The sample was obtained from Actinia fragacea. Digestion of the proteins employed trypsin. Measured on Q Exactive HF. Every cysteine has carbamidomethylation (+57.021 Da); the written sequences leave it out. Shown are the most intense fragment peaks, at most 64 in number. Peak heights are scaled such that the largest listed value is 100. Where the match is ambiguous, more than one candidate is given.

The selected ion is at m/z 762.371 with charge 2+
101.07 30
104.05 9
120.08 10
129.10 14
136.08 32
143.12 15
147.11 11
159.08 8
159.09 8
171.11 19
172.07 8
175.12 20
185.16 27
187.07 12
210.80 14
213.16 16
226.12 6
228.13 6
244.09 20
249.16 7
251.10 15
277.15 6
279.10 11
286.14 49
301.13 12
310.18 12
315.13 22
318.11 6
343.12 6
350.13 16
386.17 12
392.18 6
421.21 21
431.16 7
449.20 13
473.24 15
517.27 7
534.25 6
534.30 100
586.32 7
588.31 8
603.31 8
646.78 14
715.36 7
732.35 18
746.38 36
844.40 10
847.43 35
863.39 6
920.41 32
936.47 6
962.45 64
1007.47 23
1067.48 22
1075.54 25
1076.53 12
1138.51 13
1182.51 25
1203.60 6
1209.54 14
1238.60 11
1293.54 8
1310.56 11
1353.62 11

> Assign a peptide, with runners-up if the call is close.
  VADYIDTPDPYVR (confidence 99%)

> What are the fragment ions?
136.08: Imm-Y, 143.12: a2, 159.08: int AD-28, 171.11: b2, 175.12: y1, 187.07: int AD, 249.16: int YI-28, 251.10: int DY-28, 277.15: int YI, 279.10: int DY, 286.14: b3, 350.13: int ADY, 392.18: int DYI, 421.21: a4, 449.20: b4, 517.27: y4-17, 534.30: y4, 746.38: y6, 847.43: y7, 962.45: y8, 1075.54: y9, 1238.60: y10, 1353.62: y11

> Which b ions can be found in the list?
b2, b3 and b4.

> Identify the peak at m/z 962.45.
m/z 962.45 is due to y8, that is, the last 8 residues (DTPDPYVR), charge 1+.

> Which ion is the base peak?
That peak, m/z 534.30, is y4: the last 4 residues (PYVR), charge 1+.

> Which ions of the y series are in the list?
y1, y4, y6, y7, y8, y9, y10 and y11.